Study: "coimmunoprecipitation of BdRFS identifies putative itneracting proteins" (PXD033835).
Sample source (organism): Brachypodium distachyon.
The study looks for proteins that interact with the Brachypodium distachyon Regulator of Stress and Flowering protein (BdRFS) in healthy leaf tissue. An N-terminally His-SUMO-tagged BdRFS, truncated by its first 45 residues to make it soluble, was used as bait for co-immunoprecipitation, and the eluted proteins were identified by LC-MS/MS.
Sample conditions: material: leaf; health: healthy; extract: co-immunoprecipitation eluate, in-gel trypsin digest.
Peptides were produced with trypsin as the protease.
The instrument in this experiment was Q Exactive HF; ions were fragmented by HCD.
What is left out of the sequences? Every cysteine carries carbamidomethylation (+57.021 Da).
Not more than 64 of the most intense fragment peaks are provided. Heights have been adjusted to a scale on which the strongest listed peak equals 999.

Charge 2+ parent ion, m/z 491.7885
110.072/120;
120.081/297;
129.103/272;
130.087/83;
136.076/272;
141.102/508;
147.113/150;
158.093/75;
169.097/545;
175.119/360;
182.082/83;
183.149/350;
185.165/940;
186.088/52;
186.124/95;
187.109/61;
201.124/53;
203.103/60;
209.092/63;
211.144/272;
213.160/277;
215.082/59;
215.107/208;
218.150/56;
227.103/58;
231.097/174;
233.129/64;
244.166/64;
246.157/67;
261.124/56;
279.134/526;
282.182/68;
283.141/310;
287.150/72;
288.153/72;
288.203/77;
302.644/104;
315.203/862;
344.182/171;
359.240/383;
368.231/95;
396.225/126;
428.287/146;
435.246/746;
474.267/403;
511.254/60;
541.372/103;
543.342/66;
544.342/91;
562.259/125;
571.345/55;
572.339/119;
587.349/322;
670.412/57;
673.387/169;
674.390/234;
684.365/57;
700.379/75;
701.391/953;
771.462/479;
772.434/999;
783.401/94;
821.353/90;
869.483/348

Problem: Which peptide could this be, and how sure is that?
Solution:
1. LPANIDLAR | 99%

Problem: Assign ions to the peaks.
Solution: 158.09 (y1-NH3), 175.12 (y1), 183.15 (a2), 211.14 (b2), 246.16 (y2), 282.18 (b3), 283.14 (PAN internal), 359.24 (y3), 368.23 (a4), 396.23 (b4), 435.25 (y8 2+), 474.27 (y4), 511.25 (PANID internal), 587.35 (y5), 684.37 (y6-NH3), 701.39 (y6), 772.43 (y7), 869.48 (y8)
Looks chimeric with: IVTEILPAK, 2+, precursor 492.31. Ions: 147.11 (y1), 213.16 (b2), 218.15 (y2), 315.20 (y3), 428.29 (y4), 541.37 (y5), 670.41 (y6), 771.46 (y7)